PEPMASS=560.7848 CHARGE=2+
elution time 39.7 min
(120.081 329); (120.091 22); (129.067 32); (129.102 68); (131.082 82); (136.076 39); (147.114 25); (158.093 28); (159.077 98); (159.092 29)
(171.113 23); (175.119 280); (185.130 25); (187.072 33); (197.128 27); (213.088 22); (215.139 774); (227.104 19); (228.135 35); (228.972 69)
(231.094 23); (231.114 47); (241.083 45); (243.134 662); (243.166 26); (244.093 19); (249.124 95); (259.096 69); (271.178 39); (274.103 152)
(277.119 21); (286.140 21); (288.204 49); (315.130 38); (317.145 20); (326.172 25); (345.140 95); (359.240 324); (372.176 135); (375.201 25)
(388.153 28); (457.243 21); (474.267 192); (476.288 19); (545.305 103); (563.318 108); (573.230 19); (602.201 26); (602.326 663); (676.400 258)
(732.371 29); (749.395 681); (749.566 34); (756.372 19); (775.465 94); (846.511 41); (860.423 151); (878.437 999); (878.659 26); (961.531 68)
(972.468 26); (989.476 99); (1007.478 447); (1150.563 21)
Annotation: none made
Candidate sequences: unassigned

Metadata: Experimental condition: organism: Metallosphaera javensis; material: whole cells; treatment: none (host monoculture). enzyme=trypsin. Mass spectrometer Orbitrap Exploris 480, fragmentation HCD.